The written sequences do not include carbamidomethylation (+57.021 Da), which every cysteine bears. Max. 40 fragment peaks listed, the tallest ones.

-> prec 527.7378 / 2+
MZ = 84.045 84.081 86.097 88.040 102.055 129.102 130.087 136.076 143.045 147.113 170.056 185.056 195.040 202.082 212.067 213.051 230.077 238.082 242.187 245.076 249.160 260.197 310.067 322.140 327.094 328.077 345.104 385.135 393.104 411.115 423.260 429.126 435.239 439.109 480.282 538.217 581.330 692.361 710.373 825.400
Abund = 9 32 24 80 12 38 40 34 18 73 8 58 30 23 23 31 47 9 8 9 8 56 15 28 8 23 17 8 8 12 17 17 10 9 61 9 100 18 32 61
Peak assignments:
- 84.045: Imm-E-H2O
- 84.081: Imm-K-NH3
- 86.097: Imm-L/I
- 88.040: a1
- 102.055: Imm-E
- 129.102: y1-H2O
- 130.087: y1-NH3
- 136.076: Imm-Y
- 147.113: y1
- 202.082: a2
- 212.067: b2-H2O
- 213.051: b2-NH3
- 230.077: b2
- 242.187: y2-H2O
- 245.076: internal DE
- 260.197: y2
- 322.140: internal TGY
- 327.094: b3-H2O
- 328.077: b3-NH3
- 345.104: b3
- 423.260: y3
- 480.282: y4
- 581.330: y5
- 692.361: y6-H2O
- 710.373: y6
- 825.400: y7
Assignment: DNDETGYLK (prob. 0.99)
Modified residues: none | Elemental formula: C44H67N11O19 | Theoretical neutral mass: 1053.4615 Da | Matched intensity: 81% | Bonds covered: 7 of 8 | Protein's organism: Segatella baroniae | Measured neutral mass: 1053.461 Da

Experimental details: Organism of origin: Segatella baroniae B14. Sample details: strain: B14; material: cells; medium: M2-B. Proteins were digested with trypsin. These are HCD spectra acquired on Q Exactive HF.